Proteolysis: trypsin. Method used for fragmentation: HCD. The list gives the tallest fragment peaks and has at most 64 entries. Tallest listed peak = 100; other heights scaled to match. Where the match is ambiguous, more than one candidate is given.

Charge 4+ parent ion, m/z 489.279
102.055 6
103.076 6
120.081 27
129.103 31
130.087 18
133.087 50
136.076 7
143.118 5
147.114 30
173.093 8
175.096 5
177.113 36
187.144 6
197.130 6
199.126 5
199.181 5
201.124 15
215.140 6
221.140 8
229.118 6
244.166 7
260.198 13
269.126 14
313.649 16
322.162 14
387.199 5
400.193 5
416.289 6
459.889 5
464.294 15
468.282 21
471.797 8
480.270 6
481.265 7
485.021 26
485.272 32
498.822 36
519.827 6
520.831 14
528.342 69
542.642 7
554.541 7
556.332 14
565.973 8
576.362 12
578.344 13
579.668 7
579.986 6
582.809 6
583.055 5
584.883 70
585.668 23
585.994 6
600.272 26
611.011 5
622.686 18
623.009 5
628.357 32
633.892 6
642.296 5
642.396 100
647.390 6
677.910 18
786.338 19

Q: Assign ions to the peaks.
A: 147.114 is y1+ +K, 260.198 is y2+ +L, 471.797 is y7++, 528.342 is y8++ +I, 584.883 is y9++ +I, 642.396 is y10++ +D, 677.910 is y11++ +A, 628.357 is y15+++, 600.272 is b5+, 786.338 is b7+ +AD, 129.103 is y1-H2O+, 130.087 is y1-NH3+, 519.827 is y8-NH3++, 576.362 is y9-NH3++, 173.093 is a2+, 485.021 is prec-NH3++++, 201.124 is int. DI-CO, 229.118 is int. DI, 400.193 is int. REN, 102.055 is immonium E, 485.272 is prec-NH3++++ iso1

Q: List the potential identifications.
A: AERENADIIREQIRLK
Chance of being right: 0.99